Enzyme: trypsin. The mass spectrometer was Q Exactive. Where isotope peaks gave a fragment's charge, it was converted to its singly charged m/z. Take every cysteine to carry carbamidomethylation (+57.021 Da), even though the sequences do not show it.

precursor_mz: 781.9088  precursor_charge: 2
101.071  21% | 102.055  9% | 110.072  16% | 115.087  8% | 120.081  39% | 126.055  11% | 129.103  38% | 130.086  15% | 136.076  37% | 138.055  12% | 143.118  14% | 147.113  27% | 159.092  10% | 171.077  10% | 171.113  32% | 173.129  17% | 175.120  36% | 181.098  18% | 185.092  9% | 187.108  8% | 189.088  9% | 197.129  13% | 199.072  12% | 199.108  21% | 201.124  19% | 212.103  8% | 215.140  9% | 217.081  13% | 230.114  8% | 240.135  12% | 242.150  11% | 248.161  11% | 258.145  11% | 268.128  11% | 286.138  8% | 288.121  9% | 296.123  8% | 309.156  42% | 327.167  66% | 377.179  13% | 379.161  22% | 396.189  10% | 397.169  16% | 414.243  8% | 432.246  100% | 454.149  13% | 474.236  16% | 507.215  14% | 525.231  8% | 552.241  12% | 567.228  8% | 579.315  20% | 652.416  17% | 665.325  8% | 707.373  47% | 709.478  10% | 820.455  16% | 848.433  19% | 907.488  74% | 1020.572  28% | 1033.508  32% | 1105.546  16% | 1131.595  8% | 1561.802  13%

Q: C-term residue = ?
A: It is lysine (K).

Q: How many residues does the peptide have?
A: It has 15 residues.

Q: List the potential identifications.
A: ESPTQISIGAFPSTK 99%

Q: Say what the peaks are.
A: 101.071: Q immonium; 102.055: a1+; 120.081: F immonium; 129.103: y1-H2O+; 130.086: y1-NH3+; 147.113: y1+; 189.088: a2+; 199.072: b2-H2O+; 217.081: b2+; 240.135: internal SIG-H2O; 242.150: internal IGA; 248.161: y2+; 258.145: internal SIG; 286.138: a3+; 296.123: b3-H2O+; 309.156: internal PTQ-H2O; 327.167: internal PTQ; 397.169: b4-H2O+; 432.246: y4+; 525.231: b5-H2O+; 579.315: y5+; 707.373: y7+; 820.455: y8+; 907.488: y9+; 1020.572: y10+; 1131.595: y11-NH3+

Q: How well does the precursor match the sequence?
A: The deviation from the calculated m/z of 781.9067 is +2.7 ppm.